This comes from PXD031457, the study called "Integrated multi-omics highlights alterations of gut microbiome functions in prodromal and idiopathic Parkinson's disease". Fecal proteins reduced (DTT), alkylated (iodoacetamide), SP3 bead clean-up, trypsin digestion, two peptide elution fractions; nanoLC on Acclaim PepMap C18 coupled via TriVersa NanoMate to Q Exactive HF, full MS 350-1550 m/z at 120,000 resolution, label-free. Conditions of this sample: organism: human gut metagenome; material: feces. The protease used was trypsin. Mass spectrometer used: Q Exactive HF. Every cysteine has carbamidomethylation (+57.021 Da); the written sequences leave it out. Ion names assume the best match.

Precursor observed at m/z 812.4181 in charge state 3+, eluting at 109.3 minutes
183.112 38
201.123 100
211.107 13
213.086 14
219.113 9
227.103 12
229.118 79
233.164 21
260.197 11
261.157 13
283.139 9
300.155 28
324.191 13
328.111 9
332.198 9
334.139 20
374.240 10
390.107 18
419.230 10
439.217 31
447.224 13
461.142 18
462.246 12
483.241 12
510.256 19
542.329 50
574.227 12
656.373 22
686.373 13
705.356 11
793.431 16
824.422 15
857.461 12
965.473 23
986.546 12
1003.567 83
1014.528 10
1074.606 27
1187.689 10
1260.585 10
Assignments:
- a2, 201.123
- b2-H2O, 211.107
- internal AF, 219.113
- b2, 229.118
- internal FI-CO, 233.164
- y2, 260.197
- internal FI, 261.157
- internal NPA, 283.139
- internal LDA, 300.155
- b3-H2O, 324.191
- internal AFI, 332.198
- internal DAF, 334.139
- y3, 374.240
- internal CND, 390.107
- b4-H2O, 439.217
- internal LDAF, 447.224
- internal ACND, 461.142
- internal PLHN, 462.246
- b5-H2O, 510.256
- y5, 542.329
- y6, 656.373
- y7, 793.431
- y15++, 824.422
- y9-NH3, 986.546
- y9, 1003.567
- y10, 1074.606
- y11, 1187.689
Top candidate: EVLDAFIACNDLAPLHNPANLK
How sure: very likely
Mods: only the fixed ones
Elemental formula: C108H171N29O33S
Monoisotopic mass: 2434.2315 Da
Precursor error: +0.4 ppm
Explained intensity: 79%
Stretches of unproven order: E1-V2, L3-I7, A8-D11, P14-L15, P18-A19, L21-K22